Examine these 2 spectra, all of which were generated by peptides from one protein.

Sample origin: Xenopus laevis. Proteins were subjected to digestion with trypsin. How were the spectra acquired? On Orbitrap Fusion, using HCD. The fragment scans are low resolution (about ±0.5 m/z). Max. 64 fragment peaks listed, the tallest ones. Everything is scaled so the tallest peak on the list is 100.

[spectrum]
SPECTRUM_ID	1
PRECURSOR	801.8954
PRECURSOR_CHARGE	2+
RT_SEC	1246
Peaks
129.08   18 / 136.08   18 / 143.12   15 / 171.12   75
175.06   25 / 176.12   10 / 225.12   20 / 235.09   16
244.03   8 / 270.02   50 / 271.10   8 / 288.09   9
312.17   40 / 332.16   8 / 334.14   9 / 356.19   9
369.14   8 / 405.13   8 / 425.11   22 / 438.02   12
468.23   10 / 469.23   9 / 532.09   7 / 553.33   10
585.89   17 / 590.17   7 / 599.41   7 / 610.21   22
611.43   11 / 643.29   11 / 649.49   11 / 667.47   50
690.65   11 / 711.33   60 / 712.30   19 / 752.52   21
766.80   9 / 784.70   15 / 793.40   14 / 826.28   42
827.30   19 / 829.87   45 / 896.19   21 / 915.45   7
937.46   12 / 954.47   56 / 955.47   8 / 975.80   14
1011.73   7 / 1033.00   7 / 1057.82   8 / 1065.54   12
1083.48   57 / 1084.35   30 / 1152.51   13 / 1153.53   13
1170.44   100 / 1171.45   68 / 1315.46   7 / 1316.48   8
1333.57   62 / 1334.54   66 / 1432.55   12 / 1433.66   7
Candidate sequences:
* VAVYSEQDTGQIHR: 0.99
Ions assigned:
- 136.08: immonium Y
- 143.12: a2
- 171.12: b2
- 175.06: y1
- 270.02: b3
- 312.17: y2
- 405.13: a4
- 425.11: y3
- 553.33: y4
- 585.89: y10^2+
- 610.21: y5
- 649.49: b6
- 667.47: y11^2+
- 711.33: y6
- 712.30: y6 13C
- 752.52: y13^2+
- 826.28: y7
- 827.30: y7 13C
- 937.46: y8-NH3
- 954.47: y8
- 955.47: y8 13C
- 1065.54: y9-H2O
- 1083.48: y9
- 1084.35: y9 13C
- 1152.51: y10-H2O
- 1170.44: y10
- 1171.45: y10 13C
- 1315.46: y11-H2O
- 1316.48: y11-NH3
- 1333.57: y11
- 1432.55: y12
- 1433.66: y12 13C

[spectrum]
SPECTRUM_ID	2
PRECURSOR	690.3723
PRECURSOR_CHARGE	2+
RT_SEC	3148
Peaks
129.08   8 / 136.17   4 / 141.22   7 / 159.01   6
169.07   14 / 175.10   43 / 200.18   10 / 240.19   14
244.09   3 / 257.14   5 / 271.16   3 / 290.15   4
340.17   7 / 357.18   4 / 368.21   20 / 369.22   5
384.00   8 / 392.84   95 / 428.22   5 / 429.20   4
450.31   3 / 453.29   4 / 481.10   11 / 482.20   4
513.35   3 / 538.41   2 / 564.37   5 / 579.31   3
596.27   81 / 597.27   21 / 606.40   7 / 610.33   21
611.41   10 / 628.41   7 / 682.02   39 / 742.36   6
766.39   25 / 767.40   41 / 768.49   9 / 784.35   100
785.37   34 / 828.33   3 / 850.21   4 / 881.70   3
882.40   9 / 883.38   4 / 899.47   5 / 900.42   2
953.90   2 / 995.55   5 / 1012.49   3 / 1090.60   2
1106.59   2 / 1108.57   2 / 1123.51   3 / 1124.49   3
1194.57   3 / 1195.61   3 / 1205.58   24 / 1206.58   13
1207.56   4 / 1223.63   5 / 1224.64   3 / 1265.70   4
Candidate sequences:
* PAAQLDPQLRDR: 0.99
Ions assigned:
- 141.22: a2
- 169.07: b2
- 175.10: y1
- 240.19: b3
- 290.15: y2
- 340.17: a4
- 368.21: b4
- 369.22: b4 13C
- 392.84: y6^2+
- 428.22: y3-H2O
- 450.31: y7^2+
- 453.29: a5
- 481.10: b5
- 482.20: b5 13C
- 579.31: b6-NH3
- 596.27: b6
- 597.27: b6 13C
- 606.40: y10^2+
- 766.39: y6-H2O
- 767.40: y6-NH3
- 768.49: y6-NH3 13C
- 784.35: y6
- 785.37: y6 13C
- 882.40: y7-NH3
- 883.38: y7-NH3 13C
- 899.47: y7
- 900.42: y7 13C
- 995.55: y8-NH3
- 1012.49: y8
- 1090.60: b10
- 1123.51: y9-NH3
- 1194.57: y10-NH3
- 1195.61: y10-NH3 13C
- 1205.58: b11
- 1206.58: b11 13C
- 1265.70: y11-NH3

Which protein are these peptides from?
Pyruvate carboxylase (LOC108715122, A0A1L8GCZ4).

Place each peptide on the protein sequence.
VAVYSEQDTGQIHR (64-77), PAAQLDPQLRDR (279-290).

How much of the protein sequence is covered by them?
2%, that is 26 of 1177 residues.